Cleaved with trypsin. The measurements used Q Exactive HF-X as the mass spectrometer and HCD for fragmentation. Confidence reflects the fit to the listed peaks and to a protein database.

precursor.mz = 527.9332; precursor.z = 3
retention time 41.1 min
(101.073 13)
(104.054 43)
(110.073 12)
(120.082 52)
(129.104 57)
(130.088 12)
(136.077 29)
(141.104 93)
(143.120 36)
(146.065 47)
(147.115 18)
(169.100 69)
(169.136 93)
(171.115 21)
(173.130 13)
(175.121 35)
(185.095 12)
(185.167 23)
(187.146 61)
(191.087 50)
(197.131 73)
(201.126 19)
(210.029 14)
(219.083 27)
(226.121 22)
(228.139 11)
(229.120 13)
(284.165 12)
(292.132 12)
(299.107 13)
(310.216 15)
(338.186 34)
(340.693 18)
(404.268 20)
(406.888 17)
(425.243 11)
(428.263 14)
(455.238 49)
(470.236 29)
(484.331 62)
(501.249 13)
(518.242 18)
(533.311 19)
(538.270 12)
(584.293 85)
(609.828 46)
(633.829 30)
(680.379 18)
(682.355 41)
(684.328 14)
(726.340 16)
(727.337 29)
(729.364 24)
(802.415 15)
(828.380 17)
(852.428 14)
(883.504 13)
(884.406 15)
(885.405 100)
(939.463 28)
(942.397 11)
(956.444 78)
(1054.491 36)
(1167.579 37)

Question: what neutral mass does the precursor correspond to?
1580.778 Da, where the mass equals 3 times (m/z − 1.00728).

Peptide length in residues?
It contains 14 residues.

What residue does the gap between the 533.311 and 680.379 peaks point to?
The spacing of 147.068 matches phenylalanine (F), whose residue mass is 147.068.

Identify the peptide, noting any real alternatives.
MSPVIDSGDFETRK, 99%

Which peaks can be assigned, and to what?
imm M 104.054, imm F 120.082, y1-H2O+ 129.104, y1-NH3+ 130.088, y1+ 147.115, a2+ 191.087, b2+ 219.083, int(SPV) 284.165, int(PVI) 310.216, y5++ 340.693, y3+ 404.268, int(PVID) 425.243, y12+++ 455.238, y8++ 470.236, y4+ 533.311, y10++ 584.293, y11++ 633.829, y5+ 680.379, y12++ 682.355, y7+ 852.428, y8+ 939.463, y9+ 1054.491, y10+ 1167.579